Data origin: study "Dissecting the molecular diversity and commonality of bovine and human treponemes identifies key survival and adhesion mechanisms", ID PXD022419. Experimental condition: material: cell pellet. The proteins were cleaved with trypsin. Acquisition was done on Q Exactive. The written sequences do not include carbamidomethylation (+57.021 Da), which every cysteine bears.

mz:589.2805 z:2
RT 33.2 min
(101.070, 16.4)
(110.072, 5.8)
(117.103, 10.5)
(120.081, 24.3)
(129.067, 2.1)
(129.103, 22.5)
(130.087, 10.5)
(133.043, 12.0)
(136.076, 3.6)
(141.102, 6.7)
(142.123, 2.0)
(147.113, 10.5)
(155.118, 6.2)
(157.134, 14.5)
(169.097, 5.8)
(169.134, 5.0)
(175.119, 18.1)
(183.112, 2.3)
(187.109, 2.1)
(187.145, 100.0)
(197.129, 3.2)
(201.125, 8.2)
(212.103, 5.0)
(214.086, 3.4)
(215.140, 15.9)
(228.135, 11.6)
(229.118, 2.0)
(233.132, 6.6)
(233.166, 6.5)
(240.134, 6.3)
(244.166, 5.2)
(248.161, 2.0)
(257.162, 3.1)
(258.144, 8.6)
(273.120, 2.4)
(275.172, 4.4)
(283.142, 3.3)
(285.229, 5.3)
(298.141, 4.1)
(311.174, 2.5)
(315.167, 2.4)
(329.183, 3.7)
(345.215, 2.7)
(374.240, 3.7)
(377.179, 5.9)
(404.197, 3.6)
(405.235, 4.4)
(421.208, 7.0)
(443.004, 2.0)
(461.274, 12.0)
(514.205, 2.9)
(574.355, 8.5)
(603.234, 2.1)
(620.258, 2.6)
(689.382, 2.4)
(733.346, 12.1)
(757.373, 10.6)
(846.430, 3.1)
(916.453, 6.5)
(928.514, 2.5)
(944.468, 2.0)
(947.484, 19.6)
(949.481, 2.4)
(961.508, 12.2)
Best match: LFCPNAACPK (prob. 0.90)
Mods: only the fixed ones
Formula: C51H80N14O14S2
Calculated monoisotopic mass: 1176.5420 Da
Cleavages seen: 4 of 9
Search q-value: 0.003
Order not fixed by the main ion series: L1-C3, P4-A7
Peak assignments:
147.11: y1
244.17: y2
404.20: y3
757.37: y7
129.10: y1-18
130.09: y1-17
233.17: a2
120.08: Imm-F
133.04: Imm-C(cam)